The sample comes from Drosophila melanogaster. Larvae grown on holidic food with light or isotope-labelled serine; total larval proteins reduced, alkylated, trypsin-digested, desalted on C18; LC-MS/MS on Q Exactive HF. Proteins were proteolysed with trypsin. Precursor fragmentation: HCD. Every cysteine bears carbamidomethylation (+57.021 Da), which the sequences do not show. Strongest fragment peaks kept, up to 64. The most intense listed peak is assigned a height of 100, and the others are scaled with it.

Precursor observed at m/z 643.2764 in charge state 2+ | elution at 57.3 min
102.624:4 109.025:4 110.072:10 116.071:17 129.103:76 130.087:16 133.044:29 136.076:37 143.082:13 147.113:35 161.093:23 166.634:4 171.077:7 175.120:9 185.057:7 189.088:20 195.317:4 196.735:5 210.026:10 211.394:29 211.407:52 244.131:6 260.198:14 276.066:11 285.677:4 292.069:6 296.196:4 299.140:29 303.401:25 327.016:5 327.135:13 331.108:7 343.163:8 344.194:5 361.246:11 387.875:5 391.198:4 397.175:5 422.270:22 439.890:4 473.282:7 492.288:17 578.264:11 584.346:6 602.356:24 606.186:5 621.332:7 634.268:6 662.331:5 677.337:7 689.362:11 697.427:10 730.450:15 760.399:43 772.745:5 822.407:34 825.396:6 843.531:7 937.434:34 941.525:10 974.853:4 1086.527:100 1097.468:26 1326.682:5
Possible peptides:
1) STCDSNEMTIK	very strong, 99%
Formula: C49H84N14O22S2
Theoretical neutral mass: 1284.5326 Da
Cleavages seen: 8 of 10
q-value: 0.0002
Species: Drosophila melanogaster
Observed mass: 1284.538 Da
Order not fixed by the main ion series: S1-T2, S5-N6
Labelled peaks: y1-H2O at 129.103 | y1 at 147.113 | y8 at 937.434 | y7 at 822.407 | imm. C(cam) at 133.044 | y9 at 1097.468 | a2 at 161.093 | b2 at 189.088 | y4 at 492.288 | y1-NH3 at 130.087 | y2 at 260.198 | y3 at 361.246 | y5 at 621.332 | b3-H2O at 331.108 | b2-H2O at 171.077 | precursor-H2O++ at 634.268